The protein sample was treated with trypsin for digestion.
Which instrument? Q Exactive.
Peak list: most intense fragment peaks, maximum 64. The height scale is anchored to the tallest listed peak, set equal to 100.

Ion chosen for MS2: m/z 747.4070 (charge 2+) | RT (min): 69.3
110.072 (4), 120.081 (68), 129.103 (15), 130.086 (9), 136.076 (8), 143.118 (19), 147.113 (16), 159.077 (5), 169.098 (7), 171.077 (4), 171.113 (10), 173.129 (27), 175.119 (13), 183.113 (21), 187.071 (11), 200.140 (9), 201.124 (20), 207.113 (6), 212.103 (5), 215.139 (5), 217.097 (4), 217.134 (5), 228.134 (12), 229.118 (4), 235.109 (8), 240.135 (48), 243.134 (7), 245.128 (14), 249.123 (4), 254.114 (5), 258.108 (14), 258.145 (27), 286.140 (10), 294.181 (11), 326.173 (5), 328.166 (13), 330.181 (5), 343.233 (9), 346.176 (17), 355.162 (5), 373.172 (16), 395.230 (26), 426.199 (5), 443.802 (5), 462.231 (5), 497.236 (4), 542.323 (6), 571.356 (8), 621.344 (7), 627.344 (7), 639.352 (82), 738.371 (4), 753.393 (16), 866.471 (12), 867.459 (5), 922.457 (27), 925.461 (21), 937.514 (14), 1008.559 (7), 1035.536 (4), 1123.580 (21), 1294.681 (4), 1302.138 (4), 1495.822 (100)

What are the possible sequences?
ISGLDAALNPFTFK
ID confidence: 99%
Competing matches: nothing close

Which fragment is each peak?
147.113 is y1, 294.181 is y2, 395.230 is y3, 639.352 is y5, 753.393 is y6, 866.471 is y7, 937.514 is y8, 1008.559 is y9, 1123.580 is y10, 201.124 is b2, 258.145 is b3, 129.103 is y1-H2O, 130.086 is y1-NH3, 621.344 is y5-H2O, 183.113 is b2-H2O, 240.135 is b3-H2O, 173.129 is a2, 143.118 is internal GL-CO, 159.077 is internal DA-CO, 171.113 is internal GL, 187.071 is internal DA, 200.140 is internal LN-CO, 212.103 is internal NP, 217.134 is internal PF-CO, 228.134 is internal LN, 229.118 is internal LD, 245.128 is internal PF, 249.123 is internal FT, 258.108 is internal DAA, 286.140 is internal GLD, 328.166 is internal PFT-H2O, 346.176 is internal PFT, 373.172 is internal SGLD, 120.081 is immonium F

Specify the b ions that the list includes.
b2 and b3.

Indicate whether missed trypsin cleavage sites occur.
It has none.

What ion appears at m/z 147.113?
m/z 147.113 is labelled y1, which refers to the last residue (K), charge 1+.

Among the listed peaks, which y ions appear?
y1, y2, y3, y5, y6, y7, y8, y9 and y10.